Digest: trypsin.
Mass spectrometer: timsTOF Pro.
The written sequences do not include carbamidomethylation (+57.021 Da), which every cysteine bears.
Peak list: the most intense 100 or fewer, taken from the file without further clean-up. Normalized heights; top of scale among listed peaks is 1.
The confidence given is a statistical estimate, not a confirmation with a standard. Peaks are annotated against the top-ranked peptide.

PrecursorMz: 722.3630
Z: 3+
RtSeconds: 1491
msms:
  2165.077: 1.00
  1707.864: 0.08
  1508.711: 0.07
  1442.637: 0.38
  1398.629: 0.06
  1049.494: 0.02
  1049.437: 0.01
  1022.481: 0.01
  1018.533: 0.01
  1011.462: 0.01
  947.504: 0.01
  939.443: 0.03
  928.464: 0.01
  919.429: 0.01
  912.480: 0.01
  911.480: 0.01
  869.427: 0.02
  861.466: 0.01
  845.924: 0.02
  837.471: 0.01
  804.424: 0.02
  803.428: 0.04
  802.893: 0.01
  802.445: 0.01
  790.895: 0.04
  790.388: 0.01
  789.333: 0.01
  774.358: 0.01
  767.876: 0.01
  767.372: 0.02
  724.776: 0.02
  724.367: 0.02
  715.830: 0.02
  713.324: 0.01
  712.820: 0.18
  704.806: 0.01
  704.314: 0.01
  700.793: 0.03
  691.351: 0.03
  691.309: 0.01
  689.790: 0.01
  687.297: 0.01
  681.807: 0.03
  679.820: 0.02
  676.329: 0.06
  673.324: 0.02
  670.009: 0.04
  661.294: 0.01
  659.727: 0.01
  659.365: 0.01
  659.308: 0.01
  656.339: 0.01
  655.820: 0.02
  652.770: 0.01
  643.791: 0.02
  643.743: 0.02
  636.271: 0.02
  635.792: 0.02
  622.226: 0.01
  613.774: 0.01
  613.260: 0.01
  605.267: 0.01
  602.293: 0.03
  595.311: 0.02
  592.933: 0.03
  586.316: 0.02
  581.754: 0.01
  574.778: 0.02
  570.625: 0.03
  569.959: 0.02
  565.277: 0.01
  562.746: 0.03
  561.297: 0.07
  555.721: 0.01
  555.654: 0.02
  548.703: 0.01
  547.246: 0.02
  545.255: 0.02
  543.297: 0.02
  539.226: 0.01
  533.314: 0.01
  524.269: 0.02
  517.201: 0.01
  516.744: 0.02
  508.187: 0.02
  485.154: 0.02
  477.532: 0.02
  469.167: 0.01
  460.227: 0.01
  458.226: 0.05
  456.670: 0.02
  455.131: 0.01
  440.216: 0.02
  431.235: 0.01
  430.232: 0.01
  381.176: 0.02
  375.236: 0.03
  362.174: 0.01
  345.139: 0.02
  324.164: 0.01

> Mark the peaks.
2165.077 precursor | 1707.864 y(15) | 1508.711 y(13) | 561.297 y(5) | 676.329 y(6) | 458.226 b(5) | 939.443 b(18)^2 | 655.820 y(11)^2 | 345.139 b(4) | 440.216 b(5)-H2O | 845.924 y(15)-NH3^2 | 586.316 b(6) | 543.297 y(5)-H2O | 1018.533 b(10) | 565.277 y(10)-H2O^2 | 460.227 y(8)^2 | 790.388 y(14)^2 | 430.232 a(5) | 802.893 b(15)^2 | 659.308 y(6)-NH3

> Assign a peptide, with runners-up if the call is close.
SADALKAPTYVEDKN(deam)SGELR
Match confidence: very high
Other candidates: none

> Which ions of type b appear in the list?
b4, b5, b6, b10, b15 and b18.

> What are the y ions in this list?
y5, y6, y8, y11, y13, y14 and y15.

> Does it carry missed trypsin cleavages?
Missed cleavage count: 2; located after K6 and K14.

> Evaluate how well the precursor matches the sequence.
Theoretical m/z 722.3622; mass error +1.1 ppm.